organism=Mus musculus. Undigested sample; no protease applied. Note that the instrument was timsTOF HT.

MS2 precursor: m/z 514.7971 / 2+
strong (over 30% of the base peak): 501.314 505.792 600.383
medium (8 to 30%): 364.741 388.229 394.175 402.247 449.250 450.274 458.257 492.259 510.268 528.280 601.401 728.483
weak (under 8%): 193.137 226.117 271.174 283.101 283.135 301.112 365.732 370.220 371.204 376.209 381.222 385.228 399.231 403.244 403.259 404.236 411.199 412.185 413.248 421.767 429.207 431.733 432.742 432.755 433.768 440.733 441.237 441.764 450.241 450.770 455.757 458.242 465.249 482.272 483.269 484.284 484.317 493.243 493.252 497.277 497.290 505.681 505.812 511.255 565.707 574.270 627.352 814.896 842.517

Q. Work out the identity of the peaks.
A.
402.25: y3 +NRL
501.31: y4 +V
600.38: y5 +V
728.48: y6 +K
364.74: y6²⁺
842.52: y7 +N
421.77: y7²⁺
450.27: y8²⁺ +G
301.11: b3 +EGN
429.21: b4 +K
528.28: b5 +V
627.35: b6 +V
371.20: b7²⁺ +N
449.25: b8²⁺ +R
271.17: y2-NH3
484.28: y4-NH3
413.25: y7-NH3²⁺
441.76: y8-NH3²⁺
283.10: b3-H2O
411.20: b4-H2O
412.19: b4-NH3
510.27: b5-H2O
511.26: b5-NH3
440.73: b8-NH3²⁺
505.79: prec-H2O²⁺
370.22: internal VNR

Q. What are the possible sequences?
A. EGNKVVNRL
Estimated probability: 99%